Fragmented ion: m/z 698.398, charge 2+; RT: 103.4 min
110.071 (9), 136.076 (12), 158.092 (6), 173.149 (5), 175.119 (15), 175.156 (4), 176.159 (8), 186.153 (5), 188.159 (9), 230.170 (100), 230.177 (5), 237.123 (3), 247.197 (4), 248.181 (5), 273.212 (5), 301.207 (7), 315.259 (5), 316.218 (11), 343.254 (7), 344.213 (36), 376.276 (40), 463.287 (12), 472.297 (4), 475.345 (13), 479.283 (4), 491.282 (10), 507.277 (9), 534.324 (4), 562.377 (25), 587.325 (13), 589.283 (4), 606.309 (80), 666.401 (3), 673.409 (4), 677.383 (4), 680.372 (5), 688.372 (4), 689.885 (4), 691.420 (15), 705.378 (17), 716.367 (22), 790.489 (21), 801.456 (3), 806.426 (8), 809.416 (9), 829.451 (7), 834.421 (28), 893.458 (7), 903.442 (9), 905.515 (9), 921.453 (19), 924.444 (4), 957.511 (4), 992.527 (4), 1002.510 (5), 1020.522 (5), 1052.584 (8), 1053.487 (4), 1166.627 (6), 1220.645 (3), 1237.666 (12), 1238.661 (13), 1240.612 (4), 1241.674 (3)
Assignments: y1 +K[TMT6plex] = 376.276, y2 +V = 475.345, y3 +S = 562.377, y4 +E = 691.420, y5 +V = 790.489, y6 +D = 905.515, y7 +F = 1052.584, b1 +[TMT6plex]-N = 344.213, b2 +F = 491.282, b3 +D = 606.309, b4 +V = 705.378, b5 +E = 834.421, b6 +S = 921.453, b7 +V = 1020.522, y4-18 = 673.409, b3-17 = 589.283, b6-18 = 903.442, b7-18 = 1002.510, a1 = 316.218, a2 = 463.287, a4 = 677.383, a5 = 806.426, a6 = 893.458, a7 = 992.527, prec-17(2+) = 689.885, tag ion = 230.170
Leading candidate: [TMT6plex]-NFDVESVK[TMT6plex]
Estimated probability: 0.99
Close rivals: -
Mods: a TMT 6/10/11-plex tag on the N-terminus and a TMT 6/10/11-plex tag on K8
Elemental formula: C57[13C]8H104N12[15N]2O19
Calculated monoisotopic mass: 1394.7811 Da
Intensity explained: 66%
Cleavages seen: 7 of 7
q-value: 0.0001
Order not shown by the fragments: none

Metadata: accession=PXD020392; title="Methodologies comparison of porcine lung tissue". Derived from Sus scrofa domesticus. Conditions of this sample: material: lung tissue; tmt mix: control and hydrogen sulfide inhalation lung samples; fraction: fraction 4. The protease used was trypsin. Measured on Orbitrap Fusion Lumos (HCD).